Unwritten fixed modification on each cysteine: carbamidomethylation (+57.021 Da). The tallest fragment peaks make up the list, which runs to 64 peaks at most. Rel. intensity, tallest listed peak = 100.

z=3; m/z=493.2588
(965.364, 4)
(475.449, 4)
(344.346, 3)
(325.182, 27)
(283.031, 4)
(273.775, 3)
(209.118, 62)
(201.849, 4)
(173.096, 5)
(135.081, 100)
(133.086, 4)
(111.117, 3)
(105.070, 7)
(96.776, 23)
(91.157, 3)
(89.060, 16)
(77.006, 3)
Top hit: GIGPWTANYVLMR (0.60)
Annotated peaks: b4 at 325.18

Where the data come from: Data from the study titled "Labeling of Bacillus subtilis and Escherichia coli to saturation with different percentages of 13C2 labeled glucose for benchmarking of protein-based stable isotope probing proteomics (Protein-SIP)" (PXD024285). Species in the dataset: Escherichia coli and Bacillus subtilis subsp. subtilis 6051-HGW. The sample: strain: ATCC 6051; material: cells; medium: Bacillus minimal medium with glucose; treatment: glucose-2-13C labeling; dose: 0% 13C2 glucose (natural abundance). The protease here was trypsin. Instrument and fragmentation method: Q Exactive Plus, HCD.